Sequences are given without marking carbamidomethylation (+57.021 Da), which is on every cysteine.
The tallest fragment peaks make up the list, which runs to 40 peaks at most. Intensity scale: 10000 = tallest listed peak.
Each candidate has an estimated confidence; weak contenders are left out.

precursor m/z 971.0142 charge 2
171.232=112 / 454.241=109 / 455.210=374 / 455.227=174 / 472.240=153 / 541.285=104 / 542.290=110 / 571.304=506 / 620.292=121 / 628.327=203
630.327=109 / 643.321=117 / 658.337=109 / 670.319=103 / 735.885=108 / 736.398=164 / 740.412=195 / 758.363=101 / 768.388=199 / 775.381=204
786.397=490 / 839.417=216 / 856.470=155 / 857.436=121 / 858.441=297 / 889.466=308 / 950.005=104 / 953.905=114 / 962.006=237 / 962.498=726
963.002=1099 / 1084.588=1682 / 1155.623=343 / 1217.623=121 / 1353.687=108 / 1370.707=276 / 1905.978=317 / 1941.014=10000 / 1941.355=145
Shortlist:
1. QTLEVSQAPVIFSHSAAR - 0.99
Mods: none; Monoisotopic mass: 1940.0116 Da; Precursor mass error: +1.2 ppm; Matched intensity: 85%; Protein match: Dipeptidase 3 (Dpep3, Q9DA79)
Fragment assignments: 1941.014 precursor | 1084.588 y10 | 963.002 precursor-NH3(2+)+i | 962.498 precursor-NH3(2+) | 571.304 b5 | 786.397 b7 | 455.210 b4-NH3 | 1155.623 y11 | 1370.707 y13 | 962.006 precursor-H2O(2+) | 839.417 b8-H2O | 775.381 y7 | 768.388 b7-H2O | 856.470 y16(2+) | 472.240 b4 | 857.436 b8 | 658.337 b6 | 1353.687 y13-NH3 | 541.285 y5 | 758.363 y7-NH3

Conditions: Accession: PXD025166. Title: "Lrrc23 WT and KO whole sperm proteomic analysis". Source organism: Mus musculus. Sample details: material: sperm; genotype: Lrrc23 knockout; extract: urea lysate, trypsin digest. Enzyme: trypsin. Measured on timsTOF Pro.